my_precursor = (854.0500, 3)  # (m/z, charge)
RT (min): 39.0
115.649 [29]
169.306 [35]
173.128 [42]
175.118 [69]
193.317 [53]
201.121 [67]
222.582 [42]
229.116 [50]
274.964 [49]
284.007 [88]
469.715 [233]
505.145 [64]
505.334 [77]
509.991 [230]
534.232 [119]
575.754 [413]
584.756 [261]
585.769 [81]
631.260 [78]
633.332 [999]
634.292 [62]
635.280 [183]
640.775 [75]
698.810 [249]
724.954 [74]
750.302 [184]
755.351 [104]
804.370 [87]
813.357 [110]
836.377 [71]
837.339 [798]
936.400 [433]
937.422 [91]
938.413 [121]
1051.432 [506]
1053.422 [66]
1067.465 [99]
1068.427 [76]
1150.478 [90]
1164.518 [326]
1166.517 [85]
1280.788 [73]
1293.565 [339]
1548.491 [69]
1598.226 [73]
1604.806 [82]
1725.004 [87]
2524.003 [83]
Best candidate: HKAEEVEDETVELDVSDEEMAR [near certain]
Mods: none; Calculated mass: 2559.1283 Da; Error: -0.0 ppm; Explained intensity: 60%; Cleavages seen: 11 of 21; From protein: M-phase phosphoprotein 6 (MPHOSPH6, Q99547); Taxon: Homo sapiens
Assignments: 175.118: y1, 635.280: y5, 750.302: y6, 837.339: y7, 936.400: y8, 1051.432: y9, 1164.518: y10, 1293.565: y11, 938.413: b8, 469.715: b8^2+, 1067.465: b9, 534.232: b9^2+, 584.756: b10^2+, 634.292: b11^2+, 698.810: b12^2+, 755.351: b13^2+, 575.754: b10-18^2+, 173.128: internal-TV-28, 201.121: internal-TV, 229.116: internal-EV

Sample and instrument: Origin (species): Homo sapiens. Digestion of the proteins employed trypsin. Fragmentation used: HCD.